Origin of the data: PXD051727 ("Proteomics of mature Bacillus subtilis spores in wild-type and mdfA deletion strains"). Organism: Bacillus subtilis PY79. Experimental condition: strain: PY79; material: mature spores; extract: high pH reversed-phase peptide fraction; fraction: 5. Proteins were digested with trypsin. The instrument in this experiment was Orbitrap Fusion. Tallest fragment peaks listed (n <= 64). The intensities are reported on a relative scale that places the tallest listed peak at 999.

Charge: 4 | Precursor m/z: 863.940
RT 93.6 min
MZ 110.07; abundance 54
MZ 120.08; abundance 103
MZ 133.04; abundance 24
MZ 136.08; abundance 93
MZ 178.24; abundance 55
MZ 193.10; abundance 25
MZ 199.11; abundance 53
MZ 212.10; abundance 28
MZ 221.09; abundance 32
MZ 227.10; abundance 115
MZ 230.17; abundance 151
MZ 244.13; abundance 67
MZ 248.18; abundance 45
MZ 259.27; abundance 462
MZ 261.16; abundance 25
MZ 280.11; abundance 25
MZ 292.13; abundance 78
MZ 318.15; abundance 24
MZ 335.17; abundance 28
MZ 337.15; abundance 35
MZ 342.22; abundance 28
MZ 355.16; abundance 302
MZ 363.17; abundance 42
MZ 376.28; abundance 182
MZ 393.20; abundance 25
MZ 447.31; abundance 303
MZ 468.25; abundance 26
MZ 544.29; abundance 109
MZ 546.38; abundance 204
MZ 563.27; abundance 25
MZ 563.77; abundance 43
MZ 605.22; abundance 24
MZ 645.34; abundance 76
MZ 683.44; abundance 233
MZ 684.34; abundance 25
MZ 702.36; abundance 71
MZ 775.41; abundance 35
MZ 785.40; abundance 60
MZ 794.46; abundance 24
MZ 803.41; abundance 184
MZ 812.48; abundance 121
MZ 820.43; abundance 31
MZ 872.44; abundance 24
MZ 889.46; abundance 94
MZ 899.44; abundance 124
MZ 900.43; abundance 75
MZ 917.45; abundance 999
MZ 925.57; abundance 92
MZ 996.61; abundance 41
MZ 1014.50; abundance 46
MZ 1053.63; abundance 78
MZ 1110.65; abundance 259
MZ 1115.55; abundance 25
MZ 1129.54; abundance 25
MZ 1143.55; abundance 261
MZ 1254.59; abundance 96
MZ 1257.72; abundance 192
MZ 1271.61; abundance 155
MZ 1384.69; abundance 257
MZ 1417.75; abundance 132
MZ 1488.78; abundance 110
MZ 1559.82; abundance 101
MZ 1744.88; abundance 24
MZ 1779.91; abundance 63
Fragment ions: 376.28 [y1 +K[+229.1629]], 447.31 [y2 +A], 546.38 [y3 +V], 683.44 [y4 +H], 342.22 [y4 2+], 812.48 [y5 +E], 925.57 [y6 +L], 996.61 [y7 +A], 1053.63 [y8 +G], 1110.65 [y9 +G], 1257.72 [y10 +F], 1417.75 [y11 +C[+57.0215]], 1488.78 [y12 +A], 1559.82 [y13 +A], 1779.91 [y15 +GY], 544.29 [b3 +[+229.1629]-EGQ], 645.34 [b4 +T], 702.36 [b5 +G], 803.41 [b6 +T], 917.45 [b7 +N], 1014.50 [b8 +P], 1143.55 [b9 +E], 1271.61 [b10 +Q], 1384.69 [b11 +L], 785.40 [b6-H2O], 899.44 [b7-H2O], 900.43 [b7-NH3], 1254.59 [b10-NH3], 775.41 [a6], 889.46 [a7], 1115.55 [a9], 193.10 [internal GY-CO], 199.11 [internal PE-CO], 212.10 [internal NP], 221.09 [internal GY], 227.10 [internal PE], 261.16 [internal LF], 292.13 [internal AGY], 337.15 [internal PEQ-H2O], 355.16 [internal PEQ], 363.17 [internal AAGY], 468.25 [internal PEQL], 110.07 [imm. H], 120.08 [imm. F], 133.04 [imm. C(cam)], 136.08 [imm. Y], 230.17 [cleaved tag]
Top candidate: [+229.1629]-EGQTGTNPEQLFAAGYAAC[+57.0215]FGGALEHVAK[+229.1629]
P(correct): 99%
PTMs: a TMT 6/10/11-plex tag on the N-terminus, carbamidomethylation on C19 and a TMT 6/10/11-plex tag on K29; Share of listed intensity explained: 86%; Bond coverage: 23 of 28; Protein: Organic hydroperoxide resistance protein OhrB (ohrB, P80242); Residues: 37-65